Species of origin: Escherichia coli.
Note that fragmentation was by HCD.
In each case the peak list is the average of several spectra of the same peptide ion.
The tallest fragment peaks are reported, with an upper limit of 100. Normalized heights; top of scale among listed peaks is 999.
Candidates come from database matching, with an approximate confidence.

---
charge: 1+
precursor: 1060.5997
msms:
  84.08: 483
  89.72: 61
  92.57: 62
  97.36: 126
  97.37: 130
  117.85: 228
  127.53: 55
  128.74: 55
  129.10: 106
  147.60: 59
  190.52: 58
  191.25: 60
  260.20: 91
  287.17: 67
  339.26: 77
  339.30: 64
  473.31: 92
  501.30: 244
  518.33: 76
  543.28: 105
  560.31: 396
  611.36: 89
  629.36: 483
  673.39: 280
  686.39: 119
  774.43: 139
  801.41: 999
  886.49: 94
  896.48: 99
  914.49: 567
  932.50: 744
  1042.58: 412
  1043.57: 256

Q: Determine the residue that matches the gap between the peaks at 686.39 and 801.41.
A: Observed difference: 115.02. Matching residue: aspartate (D). Residue mass: 115.03.

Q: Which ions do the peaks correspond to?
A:
- 260.20: y2 +LK
- 560.31: y5 +QGD
- 673.39: y6 +L
- 774.43: y7 +T
- 932.50: y9 +GT
- 287.17: b3 +KGT
- 501.30: b5 +TL
- 629.36: b6 +Q
- 686.39: b7 +G
- 801.41: b8 +D
- 914.49: b9 +L
- 129.10: y1-H2O
- 543.28: y5-NH3
- 611.36: b6-H2O
- 896.48: b9-H2O
- 473.31: a5
- 886.49: a9
- 1042.58: precursor-H2O
- 1043.57: precursor-NH3
- 84.08: imm(K-NH3)

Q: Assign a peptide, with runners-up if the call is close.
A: KGTTLQGDLK (confidence 0.99)

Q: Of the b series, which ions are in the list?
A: b3, b5, b6, b7, b8 and b9.